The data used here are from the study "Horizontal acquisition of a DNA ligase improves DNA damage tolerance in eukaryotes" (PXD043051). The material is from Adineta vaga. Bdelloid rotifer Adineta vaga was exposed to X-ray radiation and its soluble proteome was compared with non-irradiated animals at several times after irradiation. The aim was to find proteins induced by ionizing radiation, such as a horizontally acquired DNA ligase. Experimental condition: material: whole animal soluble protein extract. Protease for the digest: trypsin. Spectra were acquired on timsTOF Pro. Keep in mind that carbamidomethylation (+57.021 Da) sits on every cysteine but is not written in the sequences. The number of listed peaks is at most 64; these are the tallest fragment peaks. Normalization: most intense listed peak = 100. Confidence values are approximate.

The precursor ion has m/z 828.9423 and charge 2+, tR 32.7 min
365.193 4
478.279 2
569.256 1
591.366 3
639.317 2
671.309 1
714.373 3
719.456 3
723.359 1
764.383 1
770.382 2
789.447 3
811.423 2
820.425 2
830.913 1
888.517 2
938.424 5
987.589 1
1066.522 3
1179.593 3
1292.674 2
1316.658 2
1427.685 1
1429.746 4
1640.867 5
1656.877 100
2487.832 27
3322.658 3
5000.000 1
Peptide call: NLHIIKPSDSDYVR (0.90)
Modifications: none | Molecular formula: C73H117N21O23 | Calculated monoisotopic mass: 1655.8631 Da | Matched intensity: 69% | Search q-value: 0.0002 | Order not shown by the fragments: N1-L2, P7-D9, S10-R14
Fragment assignments: 1656.877 is p, 938.424 is y8, 1429.746 is y12, 365.193 is b3, 1066.522 is y9, 591.366 is b5, 1179.593 is y10, 719.456 is b6, 1292.674 is y11, 820.425 is p-NH3^2, 639.317 is y5, 478.279 is b4
Likely interfering peptide: GQNKDQVVNSIGALSK (2+, m/z 829.45): 671.309 is b6, 770.382 is b7, 789.447 is y8, 888.517 is y9, 987.589 is y10